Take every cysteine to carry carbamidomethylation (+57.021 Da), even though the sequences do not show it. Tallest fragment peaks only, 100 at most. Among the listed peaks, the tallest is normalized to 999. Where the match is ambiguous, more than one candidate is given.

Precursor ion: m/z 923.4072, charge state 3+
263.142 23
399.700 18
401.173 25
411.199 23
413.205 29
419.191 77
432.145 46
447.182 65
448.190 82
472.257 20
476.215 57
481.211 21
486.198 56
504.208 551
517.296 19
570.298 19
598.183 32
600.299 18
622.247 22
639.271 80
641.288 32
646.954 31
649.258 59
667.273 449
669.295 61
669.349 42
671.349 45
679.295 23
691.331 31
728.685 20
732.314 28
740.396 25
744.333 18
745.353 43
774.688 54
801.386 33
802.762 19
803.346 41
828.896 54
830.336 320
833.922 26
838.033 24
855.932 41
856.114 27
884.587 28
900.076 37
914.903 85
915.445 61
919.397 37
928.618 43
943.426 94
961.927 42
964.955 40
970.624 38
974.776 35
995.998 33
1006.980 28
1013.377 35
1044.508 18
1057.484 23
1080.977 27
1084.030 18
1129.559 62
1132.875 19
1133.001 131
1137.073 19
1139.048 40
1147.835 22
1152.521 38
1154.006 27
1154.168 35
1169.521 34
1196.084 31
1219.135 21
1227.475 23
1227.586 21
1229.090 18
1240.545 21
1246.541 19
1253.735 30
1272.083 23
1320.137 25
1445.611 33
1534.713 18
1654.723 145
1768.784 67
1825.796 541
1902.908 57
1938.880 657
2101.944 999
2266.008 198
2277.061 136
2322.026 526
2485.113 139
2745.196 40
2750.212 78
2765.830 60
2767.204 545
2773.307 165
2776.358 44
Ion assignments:
- y5, 669.349
- y11(2+), 679.295
- y14, 1654.723
- y15, 1768.784
- y16, 1825.796
- y17, 1938.880
- y18, 2101.944
- y19(2+), 1133.001
- y20, 2322.026
- y21, 2485.113
- b4, 447.182
- b5, 504.208
- b6, 667.273
- b7, 830.336
- b8, 943.426
- y20-18(2+), 1152.521
- b5-18, 486.198
- b6-18, 649.258
- a4, 419.191
- a5, 476.215
Call: [-17.0265]-QATYGYYLGNPAEFHDSSDHHTFK - 0.90
Precursor error: +2.1 ppm; Explained intensity: 58%; Bonds covered: 10 of 23; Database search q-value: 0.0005; Taxon: Homo sapiens; Residues the ladder does not order: Q1-T3, P11-E13, F14-D19, H20-K24

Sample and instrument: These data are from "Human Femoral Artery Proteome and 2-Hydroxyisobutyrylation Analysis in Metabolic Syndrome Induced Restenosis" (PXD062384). Sample from Homo sapiens. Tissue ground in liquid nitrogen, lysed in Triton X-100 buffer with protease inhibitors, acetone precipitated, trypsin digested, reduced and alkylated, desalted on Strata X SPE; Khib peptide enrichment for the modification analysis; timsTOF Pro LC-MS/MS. The protease here was trypsin. MS/MS acquired on timsTOF Pro. Fragment peaks have been charge-reduced to 1+ wherever their charge could be determined.